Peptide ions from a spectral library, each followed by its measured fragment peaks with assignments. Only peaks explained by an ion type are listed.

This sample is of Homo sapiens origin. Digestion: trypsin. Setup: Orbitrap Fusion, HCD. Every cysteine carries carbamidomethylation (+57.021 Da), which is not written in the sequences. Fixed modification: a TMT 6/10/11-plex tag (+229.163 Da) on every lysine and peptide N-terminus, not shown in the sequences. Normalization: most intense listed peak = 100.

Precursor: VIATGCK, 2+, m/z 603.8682
230.170, 100 (whole tag)
376.275, 62 (y1)
329.238, 34 (b1)
878.499, 24 (y6)
301.243, 23 (a1)
765.411, 21 (y5)
442.322, 17 (b2)
694.375, 15 (y4)
593.328, 14 (y3)
513.358, 11 (b3)
614.407, 6 (b4)
414.328, 5 (a2)
536.307, 4 (y2)
831.459, 4 (b6)
671.430, 2 (b5)
Conf.: 99%

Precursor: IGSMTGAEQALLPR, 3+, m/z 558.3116
776.414, 100 (b6)
487.306, 83 (b3)
272.171, 80 (y2)
569.375, 74 (y5)
498.338, 71 (y4)
255.144, 63 (y2-NH3)
175.118, 48 (y1)
385.255, 48 (y3)
618.345, 48 (b4)
230.169, 47 (whole tag)
697.433, 45 (y6)
847.454, 44 (b7)
719.396, 30 (b5)
826.475, 26 (y7)
240.097, 25 (EQ-H2O internal)
976.494, 23 (b8)
819.454, 22 (a7)
680.410, 21 (y6-NH3)
590.348, 20 (a4)
400.275, 20 (b2)
343.253, 19 (b1)
954.536, 15 (y9)
311.134, 14 (AEQ-H2O internal)
258.108, 14 (EQ internal)
313.186, 12 (QAL internal)
329.144, 11 (AEQ internal)
200.102, 10 (QA internal)
758.403, 10 (b6-H2O)
469.294, 10 (b3-H2O)
159.077, 10 (TG internal)
201.087, 10 (AE internal)
315.259, 10 (a1)
158.092, 10 (y1-NH3)
808.461, 9 (y7-H2O)
691.397, 9 (a5)
368.228, 9 (y3-NH3)
459.309, 8 (a3)
701.386, 8 (b5-H2O)
748.416, 8 (a6)
897.509, 7 (y8)
173.092, 7 (AE-CO internal)
185.127, 7 (AL internal)
212.103, 5 (TGA-H2O internal)
141.066, 5 (TG-H2O internal)
600.336, 5 (b4-H2O)
230.114, 5 (TGA internal)
948.503, 5 (a8)
829.439, 4 (b7-H2O)
1104.546, 4 (b9)
172.107, 4 (QA-CO internal)
254.161, 4 (y2-H2O)
157.133, 4 (AL-CO internal)
Conf.: 99%

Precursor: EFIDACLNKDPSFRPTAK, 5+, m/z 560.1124
566.837, 100 (y8^2+)
734.392, 34 (b4)
506.280, 32 (b2)
230.170, 23 (whole tag)
587.336, 16 (NKD internal)
133.043, 16 (imm. C(cam))
573.671, 14 (y11^3+)
359.211, 14 (b1)
645.412, 14 (y4)
805.434, 14 (b5)
611.363, 11 (y12^3+)
700.417, 10 (LNKD internal)
619.370, 10 (b3)
120.080, 9 (imm. F)
376.275, 8 (y1)
518.310, 7 (y7^2+)
488.260, 6 (PSFR internal)
473.294, 6 (KD internal)
965.465, 6 (b6)
558.329, 5 (y8-NH3^2+)
726.727, 5 (y15^3+)
478.287, 5 (a2)
664.706, 5 (y13^3+)
688.390, 4 (y14^3+)
624.352, 4 (y9^2+)
1132.664, 3 (y8)
557.839, 3 (y8-H2O^2+)
472.309, 3 (NK internal)
378.226, 3 (y8^3+)
447.317, 2 (y2)
535.651, 2 (y10^3+)
591.372, 2 (a3)
331.219, 2 (a1)
937.469, 2 (a6)
777.432, 2 (a5)
775.418, 2 (b9^2+)
185.092, 2 (PS internal)
Conf.: 99%

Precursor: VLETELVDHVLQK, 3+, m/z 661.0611
617.415, 100 (y3)
1128.628, 87 (b8)
230.169, 85 (whole tag)
801.452, 81 (b5)
376.275, 61 (y1)
504.335, 48 (y2)
914.541, 46 (b6)
716.486, 41 (y4)
633.350, 27 (b9^2+)
329.237, 22 (b1)
1013.617, 21 (b7)
571.364, 20 (b3)
225.098, 19 (DH-CO internal)
672.411, 17 (b4)
487.305, 15 (y2-NH3)
253.093, 14 (DH internal)
352.160, 14 (VDH internal)
853.539, 14 (y5)
968.572, 9 (y6)
486.325, 9 (y2-H2O)
773.462, 9 (a5)
301.244, 7 (a1)
Conf.: 99%

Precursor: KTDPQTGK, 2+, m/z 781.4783
759.455, 100 (y5)
803.500, 96 (b3)
230.169, 40 (whole tag)
587.427, 15 (b1)
534.343, 11 (y3)
433.296, 10 (y2)
975.520, 7 (y7)
376.273, 7 (y1)
559.433, 5 (a1)
688.477, 5 (b2)
874.484, 5 (y6)
772.974, 4 (precursor-NH3^2+)
645.376, 4 (y4-NH3)
772.477, 4 (precursor-H2O^2+)
1028.621, 4 (b5)
741.444, 3 (y5-H2O)
660.483, 3 (a2)
1186.686, 3 (b7)
662.407, 2 (y4)
1000.618, 2 (a5)
Conf.: 99%